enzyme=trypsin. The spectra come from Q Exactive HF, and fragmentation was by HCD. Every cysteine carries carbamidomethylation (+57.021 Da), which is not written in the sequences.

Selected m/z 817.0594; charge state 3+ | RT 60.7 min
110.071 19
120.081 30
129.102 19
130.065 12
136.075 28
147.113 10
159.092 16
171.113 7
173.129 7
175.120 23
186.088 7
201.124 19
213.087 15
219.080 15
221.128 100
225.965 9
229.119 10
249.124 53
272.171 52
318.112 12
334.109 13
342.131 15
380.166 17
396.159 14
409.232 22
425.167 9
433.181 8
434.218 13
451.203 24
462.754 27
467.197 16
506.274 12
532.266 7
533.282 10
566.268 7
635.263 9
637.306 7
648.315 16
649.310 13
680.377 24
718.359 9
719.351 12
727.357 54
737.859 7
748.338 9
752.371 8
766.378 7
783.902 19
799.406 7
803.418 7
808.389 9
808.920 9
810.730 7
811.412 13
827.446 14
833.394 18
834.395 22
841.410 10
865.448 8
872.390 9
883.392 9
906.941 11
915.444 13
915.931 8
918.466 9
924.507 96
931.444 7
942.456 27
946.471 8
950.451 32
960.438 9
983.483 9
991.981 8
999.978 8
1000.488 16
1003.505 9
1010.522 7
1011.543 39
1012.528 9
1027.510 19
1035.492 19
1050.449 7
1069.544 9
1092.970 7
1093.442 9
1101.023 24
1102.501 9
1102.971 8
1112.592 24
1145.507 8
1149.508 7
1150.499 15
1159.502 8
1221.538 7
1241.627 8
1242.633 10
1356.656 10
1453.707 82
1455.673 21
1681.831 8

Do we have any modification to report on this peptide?
Yes. Modification(s): oxidation on M3.

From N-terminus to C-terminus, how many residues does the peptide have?
22 residues in total.

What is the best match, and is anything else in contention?
TFM(ox)AVAMDLPDETSPFGTIHPR
Confidence in the match: 0.99
Could also be: -

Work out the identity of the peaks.
110.071 is imm H; 120.081 is imm F; 171.113 is internal AV; 175.120 is y1; 213.087 is internal PD; 219.080 is internal M(ox)A; 221.128 is a2; 249.124 is b2; 272.171 is y2; 318.112 is internal AMD; 342.131 is internal PDE; 396.159 is b3; 409.232 is y3; 462.754 is y8++; 467.197 is b4; 506.274 is y9++; 566.268 is b5; 637.306 is b6; 680.377 is y6; 718.359 is y13-H2O++; 727.357 is y13++; 783.902 is y14++; 827.446 is y7; 841.410 is y15++; 906.941 is y16++; 924.507 is y8; 942.456 is y17++; 983.483 is y18-NH3++; 991.981 is y18++; 1011.543 is y9; 1027.510 is y19++; 1101.023 is y20++; 1112.592 is y10; 1241.627 is y11; 1242.633 is y11 isotope; 1356.656 is y12; 1453.707 is y13; 1681.831 is y15
Likely interfering peptide: VEVYHEDSWGTVCDDHWSIINADVVCR, 4+, precursor 816.11. Ions: 229.119 is b2; 434.218 is y3; 648.315 is y5; 719.351 is y6; 833.394 is y7